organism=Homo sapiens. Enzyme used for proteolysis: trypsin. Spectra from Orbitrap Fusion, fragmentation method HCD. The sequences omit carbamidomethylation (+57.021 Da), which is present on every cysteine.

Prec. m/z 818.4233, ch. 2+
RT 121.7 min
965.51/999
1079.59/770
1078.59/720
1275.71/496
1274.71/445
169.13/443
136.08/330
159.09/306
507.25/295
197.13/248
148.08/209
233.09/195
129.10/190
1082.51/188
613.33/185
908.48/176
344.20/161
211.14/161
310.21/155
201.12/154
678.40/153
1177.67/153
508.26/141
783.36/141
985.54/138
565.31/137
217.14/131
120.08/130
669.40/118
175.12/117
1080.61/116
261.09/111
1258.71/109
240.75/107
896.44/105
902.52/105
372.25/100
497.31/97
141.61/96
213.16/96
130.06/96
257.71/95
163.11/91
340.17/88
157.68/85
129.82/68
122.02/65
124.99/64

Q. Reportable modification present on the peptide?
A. None.

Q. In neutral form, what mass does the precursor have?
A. Applying (m/z − 1.00728) × 2 yields 1634.832 Da.

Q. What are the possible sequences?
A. EMTPVLGTEIINYR
Probability correct: 99%
Alternatives: none

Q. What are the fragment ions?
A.
y8: 965.51
y9 iso1: 1079.59
y9: 1078.59
y11 iso1: 1275.71
y11: 1274.71
Y immonium: 136.08
a2: 233.09
y7: 908.48
int(PVL): 310.21
y5: 678.40
y10: 1177.67
y4: 565.31
y1: 175.12
b2: 261.09

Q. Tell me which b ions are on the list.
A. b2.

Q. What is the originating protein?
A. Gephyrin (GPHN, Q9NQX3), residues 335 to 348.

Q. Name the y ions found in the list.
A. y1, y4, y5, y7, y8, y9, y10 and y11.